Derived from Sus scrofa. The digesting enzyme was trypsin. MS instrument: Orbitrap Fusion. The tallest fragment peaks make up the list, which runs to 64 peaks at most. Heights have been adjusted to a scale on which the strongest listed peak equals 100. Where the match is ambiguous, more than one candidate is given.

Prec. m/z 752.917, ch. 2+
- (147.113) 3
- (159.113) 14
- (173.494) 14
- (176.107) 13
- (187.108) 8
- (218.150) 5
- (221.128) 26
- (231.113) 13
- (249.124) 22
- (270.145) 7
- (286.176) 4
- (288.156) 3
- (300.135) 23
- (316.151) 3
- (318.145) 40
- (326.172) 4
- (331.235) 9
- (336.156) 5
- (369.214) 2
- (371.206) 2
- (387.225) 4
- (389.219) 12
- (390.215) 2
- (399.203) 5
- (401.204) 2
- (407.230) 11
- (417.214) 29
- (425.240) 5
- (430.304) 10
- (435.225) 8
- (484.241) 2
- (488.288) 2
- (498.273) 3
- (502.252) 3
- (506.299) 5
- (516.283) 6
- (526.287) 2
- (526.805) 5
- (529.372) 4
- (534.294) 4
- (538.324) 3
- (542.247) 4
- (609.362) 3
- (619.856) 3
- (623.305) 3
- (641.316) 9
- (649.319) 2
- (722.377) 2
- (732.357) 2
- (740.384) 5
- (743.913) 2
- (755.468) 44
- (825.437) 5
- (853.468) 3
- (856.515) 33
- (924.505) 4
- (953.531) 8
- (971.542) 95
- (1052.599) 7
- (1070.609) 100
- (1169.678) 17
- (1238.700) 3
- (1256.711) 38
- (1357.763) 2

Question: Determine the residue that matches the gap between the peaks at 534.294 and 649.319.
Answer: The match is aspartate (D): gap 115.025, residue mass 115.027.

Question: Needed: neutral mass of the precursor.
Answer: The value is 1503.819 Da, the product of (m/z − 1.00728) and 2.

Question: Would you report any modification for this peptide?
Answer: None.

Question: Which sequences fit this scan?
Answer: FTSVVDTPEVVLAK 99%

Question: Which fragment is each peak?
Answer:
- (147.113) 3 [y1]
- (159.113) 14 [int SV-28]
- (173.494) 14 [?]
- (176.107) 13 [?]
- (187.108) 8 [int SV]
- (218.150) 5 [y2]
- (221.128) 26 [a2]
- (231.113) 13 [b2-18]
- (249.124) 22 [b2]
- (270.145) 7 [int TSV-18]
- (286.176) 4 [int SVV]
- (288.156) 3 [int TSV]
- (300.135) 23 [?]
- (316.151) 3 [int VDT]
- (318.145) 40 [b3-18]
- (326.172) 4 [int PEV]
- (331.235) 9 [y3]
- (336.156) 5 [b3]
- (369.214) 2 [?]
- (371.206) 2 [?]
- (387.225) 4 [int TSVV]
- (389.219) 12 [?]
- (390.215) 2 [?]
- (399.203) 5 [?]
- (401.204) 2 [int SVVD]
- (407.230) 11 [a4]
- (417.214) 29 [b4-18]
- (425.240) 5 [int PEVV]
- (430.304) 10 [y4]
- (435.225) 8 [b4]
- (484.241) 2 [?]
- (488.288) 2 [?]
- (498.273) 3 [?]
- (502.252) 3 [?]
- (506.299) 5 [a5]
- (516.283) 6 [b5-18]
- (526.287) 2 [?]
- (526.805) 5 [y10-18^2]
- (529.372) 4 [y5]
- (534.294) 4 [b5]
- (538.324) 3 [int PEVVL]
- (542.247) 4 [?]
- (609.362) 3 [int PEVVLA]
- (619.856) 3 [y12-18^2]
- (623.305) 3 [?]
- (641.316) 9 [?]
- (649.319) 2 [b6]
- (722.377) 2 [?]
- (732.357) 2 [b7-18]
- (740.384) 5 [?]
- (743.913) 2 [prec-18^2]
- (755.468) 44 [y7]
- (825.437) 5 [?]
- (853.468) 3 [?]
- (856.515) 33 [y8]
- (924.505) 4 [?]
- (953.531) 8 [y9-18]
- (971.542) 95 [y9]
- (1052.599) 7 [y10-18]
- (1070.609) 100 [y10]
- (1169.678) 17 [y11]
- (1238.700) 3 [y12-18]
- (1256.711) 38 [y12]
- (1357.763) 2 [y13]